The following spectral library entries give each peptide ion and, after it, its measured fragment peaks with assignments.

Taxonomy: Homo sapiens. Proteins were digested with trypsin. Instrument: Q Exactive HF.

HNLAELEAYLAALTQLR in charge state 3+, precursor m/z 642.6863
133.086: 88%;
136.076: 80% = immonium Y;
137.057: 37%;
209.079: 45%;
217.437: 21%;
265.108: 23%;
304.103: 51%;
339.141: 34%;
517.309: 57% = y4;
565.267: 29% = b5;
630.393: 30% = y5;
701.432: 55% = y6;
772.467: 100% = y7;
807.405: 28% = b7;
878.439: 82% = b8;
1041.489: 24% = b9
Confidence: firm, 99%

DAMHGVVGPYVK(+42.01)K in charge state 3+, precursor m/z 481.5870
110.072: 9% = immonium H;
120.081: 27%;
126.055: 3%;
126.092: 14% = immonium K(ac)-NH3;
127.087: 7%;
129.102: 6% = y1-H2O;
130.086: 3% = y1-NH3;
131.082: 3%;
136.076: 3% = immonium Y;
138.974: 2%;
141.066: 2%;
147.113: 4% = y1;
149.024: 4%;
155.082: 2%;
157.061: 2%;
159.077: 5% = a2;
164.234: 2%;
165.102: 9%;
175.119: 7%;
189.087: 3%;
201.123: 5%;
203.102: 3%;
209.078: 4%;
212.755: 6%;
233.128: 5%;
251.151: 2%;
253.109: 2%;
258.144: 4%;
261.123: 3%;
265.103: 2%;
270.182: 2%;
276.131: 2%;
277.138: 2%;
281.100: 19%;
282.108: 2%;
292.135: 6%;
295.115: 100%;
295.151: 13%;
304.151: 3%;
317.217: 13% = y2;
338.704: 9% = y5++;
366.178: 2%;
416.289: 9% = y3;
435.095: 2%;
455.170: 3% = b4;
512.194: 11% = b5;
576.837: 2%;
579.353: 13% = y4;
583.253: 3%;
611.261: 11% = b6;
676.399: 6% = y5;
685.434: 8%;
686.436: 12%;
692.824: 2%;
696.401: 3%;
710.331: 3% = b7;
731.422: 6%;
733.424: 5% = y6;
767.347: 3% = b8;
796.467: 2%;
925.098: 2%;
925.515: 3%
Confidence: firm, 99%

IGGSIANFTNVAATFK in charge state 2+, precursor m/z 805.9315
120.081: 32% = immonium F;
129.103: 24% = y1-H2O;
136.076: 18%;
145.062: 15%;
147.113: 27% = y1;
155.119: 18%;
171.113: 27% = b2;
173.129: 21%;
175.119: 23%;
202.082: 13% = int. GGS;
220.396: 14%;
228.134: 17% = b3;
240.134: 29%;
242.117: 13%;
249.124: 14%;
260.127: 12%;
269.161: 32%;
270.143: 17%;
287.172: 23% = a4;
294.181: 22% = y2;
297.156: 100% = b4-H2O;
304.155: 28%;
315.167: 50% = b4;
335.138: 13%;
353.144: 17%;
358.207: 13%;
368.194: 26%;
371.158: 88%;
382.243: 16%;
386.201: 16% = int. SIAN;
389.169: 39%;
395.227: 37% = y3;
400.258: 41%;
437.214: 12%;
466.266: 35% = y4;
490.232: 15%;
518.226: 66%;
536.232: 18%;
537.303: 59% = y5;
568.320: 15%;
630.293: 15%;
635.300: 16%;
662.363: 62%;
663.354: 18%;
715.983: 15%;
750.411: 25% = y7;
790.414: 22%;
851.460: 53% = y8;
877.446: 69%;
878.437: 22%;
976.522: 73%;
998.532: 52% = y9;
1075.588: 44%;
1112.566: 75% = y10;
1136.206: 13%;
1165.564: 15%;
1166.616: 20%;
1183.621: 78% = y11;
1184.606: 50%;
1222.654: 28%;
1323.688: 13%
Confidence: firm, 99%